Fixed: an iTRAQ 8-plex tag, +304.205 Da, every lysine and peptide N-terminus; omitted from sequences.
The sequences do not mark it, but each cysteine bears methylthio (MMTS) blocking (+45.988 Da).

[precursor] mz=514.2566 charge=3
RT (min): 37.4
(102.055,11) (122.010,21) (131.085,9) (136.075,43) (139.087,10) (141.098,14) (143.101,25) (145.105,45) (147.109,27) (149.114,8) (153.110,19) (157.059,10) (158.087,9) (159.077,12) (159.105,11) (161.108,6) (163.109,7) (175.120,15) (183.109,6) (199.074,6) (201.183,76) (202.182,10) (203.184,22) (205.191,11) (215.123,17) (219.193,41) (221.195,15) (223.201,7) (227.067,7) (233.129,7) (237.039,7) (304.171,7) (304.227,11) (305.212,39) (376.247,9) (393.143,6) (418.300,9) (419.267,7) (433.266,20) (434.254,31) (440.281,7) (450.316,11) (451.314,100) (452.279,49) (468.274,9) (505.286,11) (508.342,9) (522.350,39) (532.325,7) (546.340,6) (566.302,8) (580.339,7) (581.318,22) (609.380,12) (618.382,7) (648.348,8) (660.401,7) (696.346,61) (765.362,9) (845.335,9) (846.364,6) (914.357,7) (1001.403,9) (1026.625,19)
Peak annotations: 451.31 = y1; 522.35 = y2; 609.38 = y3; 452.28 = b1; 581.32 = b2; 696.35 = b3; 845.34 = b4; 914.36 = b5-H2O; 1001.40 = b6-H2O; 102.06 = imm. E; 305.21 = intact tag
Rank 1: FEDCSSAK, 99%
Modifications: only the fixed ones
Molecular formula: C51[13C]14H105N15[15N]2O21S2
Share of listed intensity explained: 32%
Cleavages seen: 7 of 7

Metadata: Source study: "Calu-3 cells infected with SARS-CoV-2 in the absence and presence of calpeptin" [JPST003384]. Sample from Homo sapiens. Sample details: strain: Calu-3; material: cells. Digest: trypsin. The spectra were recorded on TripleTOF 5600.